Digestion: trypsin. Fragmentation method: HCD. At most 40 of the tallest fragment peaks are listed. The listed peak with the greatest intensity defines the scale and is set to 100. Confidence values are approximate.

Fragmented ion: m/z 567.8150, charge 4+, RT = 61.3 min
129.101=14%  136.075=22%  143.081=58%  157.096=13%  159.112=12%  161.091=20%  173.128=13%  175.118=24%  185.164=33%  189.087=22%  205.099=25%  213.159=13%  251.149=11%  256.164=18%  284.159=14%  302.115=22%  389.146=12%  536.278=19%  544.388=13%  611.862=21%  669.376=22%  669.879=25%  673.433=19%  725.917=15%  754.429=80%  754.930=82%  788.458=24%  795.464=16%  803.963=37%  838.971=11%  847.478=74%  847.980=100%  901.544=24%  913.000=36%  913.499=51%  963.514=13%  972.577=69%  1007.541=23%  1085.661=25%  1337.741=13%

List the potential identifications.
[Carbamyl]-VISTMSVGIDHLALDEIKKR
Confidence in the match: firm

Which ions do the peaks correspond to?
175.118 y1, 544.388 y4, 673.433 y5, 788.458 y6, 901.544 y7, 972.577 y8, 1085.661 y9, 611.862 y10²⁺, 1337.741 y11, 669.376 y11²⁺, 725.917 y12²⁺, 754.429 y13²⁺, 803.963 y14²⁺, 847.478 y15²⁺, 913.000 y16²⁺, 963.514 y17²⁺, 143.081 b1, 256.164 b2, 838.971 y15-NH3²⁺, 129.101 internal VG-CO, 157.096 internal VG, 161.091 internal ST-CO, 189.087 internal ST, 251.149 internal HL, 669.879 y11²⁺+i, 754.930 y13²⁺+i, 847.980 y15²⁺+i, 913.499 y16²⁺+i

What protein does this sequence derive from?
Glyoxylate reductase/hydroxypyruvate reductase (GRHPR, Q9UBQ7), residues 77 to 96.

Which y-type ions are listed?
y1, y4, y5, y6, y7, y8, y9, y10, y11, y12, y13, y14, y15, y16 and y17.

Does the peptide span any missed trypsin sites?
2 skipped, after K18 and K19.

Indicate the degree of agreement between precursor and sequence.
By calculation the m/z is 567.8150, which means an error of +0.1 ppm.